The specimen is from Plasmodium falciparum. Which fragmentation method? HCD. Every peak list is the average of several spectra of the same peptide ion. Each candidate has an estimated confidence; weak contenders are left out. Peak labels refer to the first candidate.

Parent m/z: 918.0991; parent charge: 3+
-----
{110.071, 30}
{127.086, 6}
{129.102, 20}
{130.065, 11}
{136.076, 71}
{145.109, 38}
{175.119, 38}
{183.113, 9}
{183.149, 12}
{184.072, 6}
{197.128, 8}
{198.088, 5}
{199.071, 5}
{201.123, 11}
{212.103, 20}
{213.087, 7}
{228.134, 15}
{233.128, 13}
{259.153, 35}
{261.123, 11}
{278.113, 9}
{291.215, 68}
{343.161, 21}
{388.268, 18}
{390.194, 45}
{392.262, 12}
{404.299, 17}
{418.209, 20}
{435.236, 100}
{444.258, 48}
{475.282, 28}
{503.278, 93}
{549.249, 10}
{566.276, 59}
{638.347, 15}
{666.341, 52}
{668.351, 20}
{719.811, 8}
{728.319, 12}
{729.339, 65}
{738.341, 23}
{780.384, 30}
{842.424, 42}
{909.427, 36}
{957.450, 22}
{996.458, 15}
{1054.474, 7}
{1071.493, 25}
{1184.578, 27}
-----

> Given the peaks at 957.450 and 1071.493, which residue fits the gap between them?
The interval measures 114.043 and matches asparagine (N), residue mass 114.043.

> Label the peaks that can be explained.
435.236 = y3, 503.278 = b3, 136.076 = immonium Y, 729.339 = y5, 566.276 = y4, 666.341 = b4, 390.194 = b2, 842.424 = y6, 175.119 = y1, 145.109 = cleaved tag, 909.427 = b6, 259.153 = b1, 780.384 = b5, 475.282 = a3, 1184.578 = y9, 1071.493 = y8, 957.450 = y7, 343.161 = int(LND), 418.209 = y3-NH3, 228.134 = int(LN), 638.347 = a4, 996.458 = b7, 233.128 = int(PY-CO), 201.123 = int(SI), 261.123 = int(PY), 549.249 = y4-NH3, 183.113 = int(SI-H2O), 278.113 = int(YN), 1054.474 = y8-NH3

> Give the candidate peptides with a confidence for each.
(itraq4)-NMIYNESGSNNSILNDIYMPYR - 99%

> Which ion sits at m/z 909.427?
Assignment for m/z 909.427: b6, i.e. the first 6 residues (NMIYNE), charge 1+.